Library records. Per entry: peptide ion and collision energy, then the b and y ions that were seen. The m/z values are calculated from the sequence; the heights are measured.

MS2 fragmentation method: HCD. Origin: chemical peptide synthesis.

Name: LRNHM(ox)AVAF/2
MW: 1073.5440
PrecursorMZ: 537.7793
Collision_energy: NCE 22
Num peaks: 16
166.09 44 y1
237.12 104 y2
334.67 35 b5^2
336.19 17 y3
370.19 219 b6^2
384.24 10 b3
407.23 12 y4
419.72 912 b7^2
455.24 999 b8^2
521.29 37 b4
554.26 19 y5
668.33 49 b5
739.37 50 b6
805.37 8 y7
838.44 92 b7
909.47 29 b8

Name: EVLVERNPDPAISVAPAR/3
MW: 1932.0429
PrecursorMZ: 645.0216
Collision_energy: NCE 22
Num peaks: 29
175.12 23 y1
229.12 245 b2
300.68 30 y6^2
342.20 160 b3
343.21 206 y3
357.22 128 y7^2
414.25 450 y4
441.26 880 y9^2
441.27 880 b4
513.31 299 y5
526.77 235 b9^2
547.30 76 y11^2
570.31 18 b5
575.30 73 b10^2
600.35 999 y6
604.33 44 y12^2
610.82 436 b11^2
667.36 235 b12^2
710.88 133 b13^2
713.43 313 y7
746.90 291 y14^2
784.47 67 y8
795.93 55 b15^2
796.43 338 y15^2
840.46 83 b7
852.97 441 y16^2
881.52 423 y9
1052.54 310 b9
1220.63 94 b11

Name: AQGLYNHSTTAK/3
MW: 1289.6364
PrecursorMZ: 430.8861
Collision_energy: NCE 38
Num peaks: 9
147.11 999 y1
200.10 520 b2
218.15 408 y2
319.20 162 y3
322.67 245 y6^2
420.25 282 y4
507.28 529 y5
644.34 436 y6
758.38 287 y7